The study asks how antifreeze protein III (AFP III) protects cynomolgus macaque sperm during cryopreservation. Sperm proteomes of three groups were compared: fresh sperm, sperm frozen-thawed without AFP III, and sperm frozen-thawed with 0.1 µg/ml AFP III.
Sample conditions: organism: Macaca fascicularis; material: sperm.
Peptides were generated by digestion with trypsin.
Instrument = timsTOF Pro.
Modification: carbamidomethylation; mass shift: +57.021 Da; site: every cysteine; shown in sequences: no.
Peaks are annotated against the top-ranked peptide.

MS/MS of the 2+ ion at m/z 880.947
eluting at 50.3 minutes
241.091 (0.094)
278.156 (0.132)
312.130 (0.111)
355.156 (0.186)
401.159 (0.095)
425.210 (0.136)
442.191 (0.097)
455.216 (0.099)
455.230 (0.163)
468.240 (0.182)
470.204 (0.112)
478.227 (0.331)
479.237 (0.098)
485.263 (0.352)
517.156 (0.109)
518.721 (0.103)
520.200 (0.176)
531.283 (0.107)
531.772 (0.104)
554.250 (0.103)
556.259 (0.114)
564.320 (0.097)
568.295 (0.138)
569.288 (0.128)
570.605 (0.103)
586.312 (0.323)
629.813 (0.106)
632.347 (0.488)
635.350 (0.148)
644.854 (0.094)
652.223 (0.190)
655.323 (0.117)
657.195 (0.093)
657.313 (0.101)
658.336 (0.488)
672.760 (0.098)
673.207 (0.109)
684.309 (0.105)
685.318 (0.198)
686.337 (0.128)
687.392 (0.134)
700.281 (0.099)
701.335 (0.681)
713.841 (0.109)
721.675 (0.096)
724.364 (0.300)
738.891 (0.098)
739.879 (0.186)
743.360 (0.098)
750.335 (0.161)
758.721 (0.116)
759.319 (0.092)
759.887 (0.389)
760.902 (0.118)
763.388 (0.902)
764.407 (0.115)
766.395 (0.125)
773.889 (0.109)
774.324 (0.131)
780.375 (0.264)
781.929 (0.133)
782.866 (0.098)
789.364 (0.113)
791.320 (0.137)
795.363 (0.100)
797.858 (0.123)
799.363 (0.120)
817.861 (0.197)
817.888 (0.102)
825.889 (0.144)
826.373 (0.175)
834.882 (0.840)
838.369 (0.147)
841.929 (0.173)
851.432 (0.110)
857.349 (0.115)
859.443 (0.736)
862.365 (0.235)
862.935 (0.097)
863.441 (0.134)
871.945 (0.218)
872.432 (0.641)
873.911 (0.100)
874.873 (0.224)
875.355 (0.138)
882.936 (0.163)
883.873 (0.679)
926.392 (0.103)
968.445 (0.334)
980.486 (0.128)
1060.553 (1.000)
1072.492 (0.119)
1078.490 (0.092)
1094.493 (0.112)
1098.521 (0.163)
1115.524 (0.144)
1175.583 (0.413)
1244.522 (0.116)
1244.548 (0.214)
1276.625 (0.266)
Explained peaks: 632.347 y6, 763.388 y7, 1060.553 y10, 1175.583 y11, 1276.625 y12, 759.887 y14^2, 485.263 b4, 586.312 b5, 701.335 b6, 859.443 y8-NH3, 629.813 y12-H2O^2, 568.295 b5-H2O, 780.375 b7-H2O, 980.486 b9-H2O, 871.945 p-H2O^2, 872.432 p-NH3^2
Ranked matches:
* LEIETDPSIMGGMIVR, probable
Theoretical neutral mass: 1759.8848 Da
Explained intensity: 35%
Bond coverage: 6 of 15
Residues whose order the peaks leave open: L1-E2, I3-E4, P7-I9, G11-R16